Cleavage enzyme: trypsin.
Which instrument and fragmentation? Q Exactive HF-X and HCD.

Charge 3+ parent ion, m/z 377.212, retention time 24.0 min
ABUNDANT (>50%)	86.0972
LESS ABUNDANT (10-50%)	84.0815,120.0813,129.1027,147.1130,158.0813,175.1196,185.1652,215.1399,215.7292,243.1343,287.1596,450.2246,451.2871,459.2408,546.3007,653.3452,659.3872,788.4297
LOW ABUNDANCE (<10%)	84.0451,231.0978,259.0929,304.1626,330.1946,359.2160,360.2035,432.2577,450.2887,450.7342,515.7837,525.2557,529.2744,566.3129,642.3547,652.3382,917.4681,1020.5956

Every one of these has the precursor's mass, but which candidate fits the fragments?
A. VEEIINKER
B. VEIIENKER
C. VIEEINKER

The answer is C. Matched b and y ions by option: 7 for A, 6 for B and 10 for C.

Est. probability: 0.99
Ion assignments: 84.0451 immonium E-H2O, 84.0815 immonium K-NH3, 86.0972 immonium L/I, 175.1196 y1, 185.1652 a2, 215.1399 internal IE-CO, 231.0978 internal EE-CO, 243.1343 internal IE, 259.0929 internal EE, 304.1626 y2, 330.1946 y5(2+), 432.2577 y3, 459.2408 y7(2+), 515.7837 y8(2+), 529.2744 y4-NH3, 546.3007 y4, 642.3547 y5-NH3, 659.3872 y5, 788.4297 y6, 917.4681 y7